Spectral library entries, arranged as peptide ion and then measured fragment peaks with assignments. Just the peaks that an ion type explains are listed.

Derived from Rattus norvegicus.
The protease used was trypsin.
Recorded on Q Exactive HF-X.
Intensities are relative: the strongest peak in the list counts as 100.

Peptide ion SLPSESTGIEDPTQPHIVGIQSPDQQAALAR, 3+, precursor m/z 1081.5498
m/z 201.120: 17 (b2)
m/z 235.120: 31 (int. PH)
m/z 348.200: 13 (int. PHI)
m/z 447.270: 13 (int. PHIV)
m/z 561.280: 8 (int. PTQPH)
m/z 674.360: 11 (int. PTQPHI)
m/z 741.350: 13 (b8-H2O)
m/z 757.430: 41 (y7)
m/z 900.990: 50 (y17 2+)
m/z 956.510: 11 (y18-NH3 2+)
m/z 969.510: 50 (y9)
m/z 1056.540: 57 (y10)
m/z 1064.070: 100 (y20 2+)
m/z 1121.570: 26 (y21 2+)
m/z 1167.590: 12 (y11-NH3)
m/z 1177.110: 9 (b23-H2O 2+)
m/z 1184.610: 48 (y11)
m/z 1186.110: 37 (b23 2+)
m/z 1271.160: 36 (y24 2+)
m/z 1297.670: 14 (y12)
m/z 1321.680: 22 (y25 2+)
m/z 1354.710: 71 (y13)
m/z 1365.190: 24 (y26 2+)
m/z 1453.780: 72 (y14)
m/z 1566.840: 18 (y15)
m/z 1800.960: 33 (y17)
Confidence: 0.99

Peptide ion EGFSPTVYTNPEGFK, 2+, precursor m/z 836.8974
m/z 227.100: 11 (int. PE)
m/z 292.130: 11 (int. GFS)
m/z 316.130: 15 (b3-H2O)
m/z 334.140: 28 (b3)
m/z 351.200: 23 (y3)
m/z 403.160: 32 (b4-H2O)
m/z 421.170: 8 (b4)
m/z 431.190: 8 (int. PEGF)
m/z 577.300: 100 (y5)
m/z 626.810: 18 (y11 2+)
m/z 674.320: 7 (y6-NH3)
m/z 691.340: 33 (y6)
m/z 700.340: 6 (b7-H2O)
m/z 792.390: 38 (y7)
m/z 955.450: 98 (y8)
m/z 1036.510: 6 (y9-H2O)
m/z 1054.510: 34 (y9)
m/z 1155.560: 26 (y10)
m/z 1235.600: 7 (y11-NH3)
m/z 1252.620: 83 (y11)
Confidence: 0.99

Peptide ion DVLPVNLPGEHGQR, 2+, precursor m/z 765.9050
m/z 215.100: 42 (b2)
m/z 310.180: 3 (b3-H2O)
m/z 310.210: 3 (int. VLP)
m/z 311.170: 38 (int. PVN)
m/z 328.190: 5 (b3)
m/z 360.200: 5 (y3)
m/z 390.690: 8 (y7 2+)
m/z 407.230: 3 (b4-H2O)
m/z 497.260: 16 (y4)
m/z 504.260: 3 (y9 2+)
m/z 553.780: 3 (y10 2+)
m/z 602.310: 28 (y11 2+)
m/z 658.860: 4 (y12 2+)
m/z 683.320: 6 (y6)
m/z 763.350: 5 (y7-NH3)
m/z 780.370: 100 (y7)
m/z 893.460: 13 (y8)
m/z 1007.500: 28 (y9)
m/z 1106.560: 7 (y10)
m/z 1186.590: 6 (y11-NH3)
m/z 1203.620: 58 (y11)
Confidence: 0.99

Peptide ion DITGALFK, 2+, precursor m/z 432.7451
m/z 201.120: 100 (a2)
m/z 229.120: 7 (b2)
m/z 242.150: 3 (int. GAL)
m/z 261.160: 2 (int. LF)
m/z 276.170: 3 (y2-H2O)
m/z 294.180: 23 (y2)
m/z 343.200: 8 (int. ITGA)
m/z 407.270: 6 (y3)
m/z 423.740: 2 (precursor-H2O 2+)
m/z 478.310: 3 (y4)
m/z 535.320: 9 (y5)
m/z 618.350: 2 (y6-H2O)
m/z 636.370: 33 (y6)
Confidence: 0.98